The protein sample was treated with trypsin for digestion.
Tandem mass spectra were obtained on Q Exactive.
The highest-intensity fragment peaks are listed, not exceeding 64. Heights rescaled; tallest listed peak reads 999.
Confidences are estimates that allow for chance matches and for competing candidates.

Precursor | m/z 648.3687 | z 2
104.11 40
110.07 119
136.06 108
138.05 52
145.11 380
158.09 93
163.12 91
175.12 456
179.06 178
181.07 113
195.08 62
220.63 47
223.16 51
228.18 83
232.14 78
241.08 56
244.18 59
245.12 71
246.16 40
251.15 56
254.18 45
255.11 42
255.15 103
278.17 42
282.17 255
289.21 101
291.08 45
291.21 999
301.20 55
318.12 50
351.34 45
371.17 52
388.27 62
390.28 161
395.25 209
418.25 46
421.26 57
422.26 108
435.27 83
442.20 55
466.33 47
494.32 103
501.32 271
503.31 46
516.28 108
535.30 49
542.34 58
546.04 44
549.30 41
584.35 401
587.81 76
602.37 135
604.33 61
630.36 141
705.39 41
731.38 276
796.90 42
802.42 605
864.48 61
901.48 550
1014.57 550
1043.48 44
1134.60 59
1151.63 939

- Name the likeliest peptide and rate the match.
  - [iTRAQ4plex]-HLVAGGGAGAVSR (99%)

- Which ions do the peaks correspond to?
  immonium H (110.07), whole tag (145.11), y1-NH3 (158.09), y1 (175.12), y2-NH3 (245.12), a1 (254.18), b1 (282.17), b2 (395.25), a3 (466.33), b3 (494.32), y9 (731.38), y10 (802.42), b9 (864.48), y11 (901.48), y12 (1014.57)

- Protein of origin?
  Mitochondrial adenyl nucleotide antiporter SLC25A25 (Slc25a25, A2ASZ8), residues 189 to 201.

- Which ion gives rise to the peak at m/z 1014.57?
  The annotation at m/z 1014.57 is y12, which stands for the last 12 residues (LVAGGGAGAVSR), charge 1+.

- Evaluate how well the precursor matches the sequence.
  The computed m/z is 648.3687; the error is therefore +0.1 ppm.